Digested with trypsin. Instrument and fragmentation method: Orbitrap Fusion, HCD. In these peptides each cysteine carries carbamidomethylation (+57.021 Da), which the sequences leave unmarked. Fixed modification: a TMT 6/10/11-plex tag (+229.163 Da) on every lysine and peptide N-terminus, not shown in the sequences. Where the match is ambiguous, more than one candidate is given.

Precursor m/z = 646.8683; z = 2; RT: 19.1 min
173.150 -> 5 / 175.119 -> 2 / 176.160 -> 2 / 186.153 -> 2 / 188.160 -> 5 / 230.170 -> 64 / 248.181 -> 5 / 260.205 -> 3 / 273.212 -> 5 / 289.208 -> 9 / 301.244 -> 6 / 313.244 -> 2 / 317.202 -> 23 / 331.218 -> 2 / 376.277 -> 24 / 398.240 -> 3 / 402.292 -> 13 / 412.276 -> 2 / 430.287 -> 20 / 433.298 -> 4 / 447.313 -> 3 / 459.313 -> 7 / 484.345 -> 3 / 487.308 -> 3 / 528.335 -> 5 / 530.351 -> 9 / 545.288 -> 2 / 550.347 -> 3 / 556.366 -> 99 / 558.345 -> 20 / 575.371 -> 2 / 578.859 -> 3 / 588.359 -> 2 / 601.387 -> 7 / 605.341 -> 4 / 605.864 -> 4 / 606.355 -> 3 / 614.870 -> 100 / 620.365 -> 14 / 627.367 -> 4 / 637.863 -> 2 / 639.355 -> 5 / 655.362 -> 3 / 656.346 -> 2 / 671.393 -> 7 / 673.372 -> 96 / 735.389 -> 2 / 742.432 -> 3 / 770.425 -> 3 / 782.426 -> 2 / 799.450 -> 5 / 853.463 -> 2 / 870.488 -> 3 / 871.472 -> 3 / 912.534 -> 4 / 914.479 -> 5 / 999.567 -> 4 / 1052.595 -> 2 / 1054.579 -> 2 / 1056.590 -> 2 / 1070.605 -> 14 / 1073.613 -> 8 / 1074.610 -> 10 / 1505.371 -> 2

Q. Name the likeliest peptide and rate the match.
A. SLQDPM(+15.99)K
Est. probability: 0.99

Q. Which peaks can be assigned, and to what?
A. tag ion at 230.17, a1 at 289.21, b1 at 317.20, y1 at 376.28, a2 at 402.29, b2-H2O at 412.28, b2 at 430.29, y2-CH4SO at 459.31, a3 at 530.35, y3-CH4SO at 556.37, b3 at 558.35, parent-CH4SO^2+ at 614.87, y3 at 620.37, parent-H2O^2+ at 637.86, b4-H2O at 655.36, b4-NH3 at 656.35, y4-CH4SO at 671.39, b4 at 673.37, y4 at 735.39, a5 at 742.43, b5 at 770.43, y5-CH4SO at 799.45, b6-CH4SO at 853.46, y6-CH4SO at 912.53